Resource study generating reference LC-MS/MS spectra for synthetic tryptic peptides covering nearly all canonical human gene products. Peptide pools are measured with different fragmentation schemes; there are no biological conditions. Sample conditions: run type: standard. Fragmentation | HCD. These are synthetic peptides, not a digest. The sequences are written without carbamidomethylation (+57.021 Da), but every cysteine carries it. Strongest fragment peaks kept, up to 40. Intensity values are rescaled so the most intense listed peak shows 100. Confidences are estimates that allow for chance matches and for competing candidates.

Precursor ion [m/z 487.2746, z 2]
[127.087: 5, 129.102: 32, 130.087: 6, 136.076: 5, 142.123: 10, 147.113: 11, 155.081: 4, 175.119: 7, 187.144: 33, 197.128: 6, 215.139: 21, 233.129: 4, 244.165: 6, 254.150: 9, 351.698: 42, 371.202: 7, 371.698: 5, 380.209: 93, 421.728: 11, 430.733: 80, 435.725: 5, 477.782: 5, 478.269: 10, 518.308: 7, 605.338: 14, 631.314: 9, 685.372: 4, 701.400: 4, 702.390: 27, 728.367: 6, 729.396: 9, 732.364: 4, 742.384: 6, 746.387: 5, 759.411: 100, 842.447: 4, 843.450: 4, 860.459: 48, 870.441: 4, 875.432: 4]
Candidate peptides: {"ITGPSQRSK": "near certain"}
Modifications: none; Calculated monoisotopic mass: 972.5352 Da; Neutral mass: 972.535 Da
Peak identities:
ion	m/z
y1	147.113
y4	518.308
y5	605.338
y6	702.390
y6(2+)	351.698
y7	759.411
y7(2+)	380.209
y8	860.459
y8(2+)	430.733
b2	215.139
y1-H2O	129.102
y1-NH3	130.087
y7-NH3	742.384
y7-H2O(2+)	371.202
y7-NH3(2+)	371.698
y8-H2O	842.447
y8-H2O(2+)	421.728
b2-H2O	197.128
b3-H2O	254.150
a2	187.144
a3	244.165
precursor-H2O(2+)	478.269
internal GP-CO	127.087
internal GP	155.081
y8-H2O+i	843.450